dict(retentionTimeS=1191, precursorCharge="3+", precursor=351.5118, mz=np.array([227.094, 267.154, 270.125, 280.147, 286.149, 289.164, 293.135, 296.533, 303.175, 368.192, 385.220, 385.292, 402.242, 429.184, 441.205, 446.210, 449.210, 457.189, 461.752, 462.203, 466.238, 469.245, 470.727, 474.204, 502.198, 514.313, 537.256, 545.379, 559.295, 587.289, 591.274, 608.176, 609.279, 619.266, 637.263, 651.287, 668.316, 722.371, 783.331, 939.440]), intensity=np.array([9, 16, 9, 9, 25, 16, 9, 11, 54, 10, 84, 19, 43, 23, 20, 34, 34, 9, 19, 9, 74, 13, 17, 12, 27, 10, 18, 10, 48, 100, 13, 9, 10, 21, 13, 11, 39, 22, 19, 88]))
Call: IRDW(ox)YQR (high, 90%)
Modifications: oxidation on W4
Elemental formula: C47H69N15O13
Precursor error: -6.0 ppm
Matched intensity: 58%
Cleavages seen: 5 of 6
Order not shown by the fragments: Q6-R7
Peaks accounted for: b4 587.29, y6 939.44, b3 385.22, y3 466.24, y2 303.18, a4 559.30, y4 668.32, y3-NH3 449.21, y2-NH3 286.15, y5 783.33, RDW(ox) internal 474.20, y4-NH3 651.29, b3-NH3 368.19

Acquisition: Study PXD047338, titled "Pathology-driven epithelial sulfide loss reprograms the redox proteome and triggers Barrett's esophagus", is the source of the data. The sample was prepared from Homo sapiens. Conditions of this sample: material: esophageal biopsy. For digestion, trypsin was used. Mass spectrometer used: timsTOF Pro 2.